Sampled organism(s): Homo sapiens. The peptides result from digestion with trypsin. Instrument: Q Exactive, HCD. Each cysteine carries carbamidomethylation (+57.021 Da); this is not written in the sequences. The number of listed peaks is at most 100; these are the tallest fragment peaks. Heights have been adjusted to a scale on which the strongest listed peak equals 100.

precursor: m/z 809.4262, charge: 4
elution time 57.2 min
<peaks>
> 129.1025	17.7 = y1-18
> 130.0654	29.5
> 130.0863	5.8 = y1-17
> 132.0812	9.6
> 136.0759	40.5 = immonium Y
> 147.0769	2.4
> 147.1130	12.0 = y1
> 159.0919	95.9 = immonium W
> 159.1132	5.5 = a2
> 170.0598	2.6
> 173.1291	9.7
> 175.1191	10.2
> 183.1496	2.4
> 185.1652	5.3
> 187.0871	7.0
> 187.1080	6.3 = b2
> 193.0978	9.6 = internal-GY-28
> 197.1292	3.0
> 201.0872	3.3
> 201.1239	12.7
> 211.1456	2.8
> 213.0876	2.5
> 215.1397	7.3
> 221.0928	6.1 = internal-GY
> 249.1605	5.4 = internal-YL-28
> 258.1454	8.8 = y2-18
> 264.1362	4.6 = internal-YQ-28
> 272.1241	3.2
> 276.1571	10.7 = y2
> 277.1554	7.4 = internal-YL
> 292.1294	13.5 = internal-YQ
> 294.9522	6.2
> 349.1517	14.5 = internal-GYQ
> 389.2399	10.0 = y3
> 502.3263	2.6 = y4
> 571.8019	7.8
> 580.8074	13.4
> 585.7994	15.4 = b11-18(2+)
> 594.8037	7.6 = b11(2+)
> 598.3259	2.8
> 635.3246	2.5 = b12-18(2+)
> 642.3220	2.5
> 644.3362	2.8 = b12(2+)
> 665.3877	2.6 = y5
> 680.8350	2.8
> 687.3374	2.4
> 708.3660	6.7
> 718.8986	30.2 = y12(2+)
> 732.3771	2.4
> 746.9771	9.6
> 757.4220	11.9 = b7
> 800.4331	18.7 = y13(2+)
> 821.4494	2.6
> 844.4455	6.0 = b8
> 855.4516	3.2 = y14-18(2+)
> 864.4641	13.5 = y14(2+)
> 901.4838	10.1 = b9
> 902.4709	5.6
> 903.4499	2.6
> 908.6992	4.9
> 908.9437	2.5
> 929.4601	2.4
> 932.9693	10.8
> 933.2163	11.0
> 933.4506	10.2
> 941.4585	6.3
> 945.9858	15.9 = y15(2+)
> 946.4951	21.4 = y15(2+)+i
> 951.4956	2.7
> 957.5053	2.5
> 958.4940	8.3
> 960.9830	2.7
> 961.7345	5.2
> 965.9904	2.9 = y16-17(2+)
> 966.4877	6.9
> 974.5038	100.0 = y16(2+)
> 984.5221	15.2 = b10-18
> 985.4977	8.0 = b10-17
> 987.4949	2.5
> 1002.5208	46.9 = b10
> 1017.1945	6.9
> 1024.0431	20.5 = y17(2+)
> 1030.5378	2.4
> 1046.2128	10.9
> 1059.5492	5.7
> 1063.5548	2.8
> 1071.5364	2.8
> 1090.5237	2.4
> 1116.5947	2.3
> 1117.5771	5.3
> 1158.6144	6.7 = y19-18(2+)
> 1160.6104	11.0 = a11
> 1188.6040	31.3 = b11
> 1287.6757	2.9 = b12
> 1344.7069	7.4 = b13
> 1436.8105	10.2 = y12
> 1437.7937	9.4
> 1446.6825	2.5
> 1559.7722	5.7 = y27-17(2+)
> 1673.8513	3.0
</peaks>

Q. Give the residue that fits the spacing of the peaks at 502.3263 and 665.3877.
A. Subtraction gives 163.0614, which matches the residue mass of tyrosine (Y) (163.0633).

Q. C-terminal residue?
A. Lysine (K).

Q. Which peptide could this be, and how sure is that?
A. VSSVRVQ[+0.9840]SGTWVGYQYPGYRGLQYLLEK
Reliability: high

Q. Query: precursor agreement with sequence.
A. Since the calculated m/z is 809.4200, the error works out to +7.6 ppm.

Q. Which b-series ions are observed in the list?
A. b2, b7, b8, b9, b10, b11, b12 and b13.